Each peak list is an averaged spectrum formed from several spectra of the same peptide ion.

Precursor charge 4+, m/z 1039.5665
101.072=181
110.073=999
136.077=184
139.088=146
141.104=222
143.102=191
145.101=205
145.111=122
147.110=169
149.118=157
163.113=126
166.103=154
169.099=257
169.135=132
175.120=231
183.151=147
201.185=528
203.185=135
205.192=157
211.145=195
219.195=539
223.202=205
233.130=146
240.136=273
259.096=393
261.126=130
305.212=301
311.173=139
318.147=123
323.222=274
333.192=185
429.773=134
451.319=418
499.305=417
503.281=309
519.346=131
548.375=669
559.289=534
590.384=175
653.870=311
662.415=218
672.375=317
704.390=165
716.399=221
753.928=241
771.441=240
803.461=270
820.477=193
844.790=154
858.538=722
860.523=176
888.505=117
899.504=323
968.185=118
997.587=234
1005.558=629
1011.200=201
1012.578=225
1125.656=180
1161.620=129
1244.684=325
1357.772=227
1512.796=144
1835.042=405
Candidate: (itraq8)-MK(itraq8)EPPDTVVLGC(cam)THFPLLQEELLQVLPEGTR
Conf.: 0.99
PTMs: an iTRAQ 8-plex tag on the N-terminus, an iTRAQ 8-plex tag on K2 and carbamidomethylation on C12; Chemical formula: C172[13C]14H304N46[15N]2O54S2; Intensity explained: 35%
Peak annotations:
m/z 175.120: y1
m/z 333.192: y3
m/z 559.289: y5
m/z 672.375: y6
m/z 771.441: y7
m/z 899.504: y8
m/z 1012.578: y9
m/z 1125.656: y10
m/z 1835.042: y16
m/z 997.587: b3
m/z 499.305: b3^2+
m/z 653.870: b6^2+
m/z 704.390: b7^2+
m/z 753.928: b8^2+
m/z 803.461: b9^2+
m/z 888.505: b11^2+
m/z 101.072: immonium Q
m/z 110.073: immonium H
m/z 305.212: whole tag

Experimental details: Material from Escherichia coli was analysed. Fragmentation method: HCD.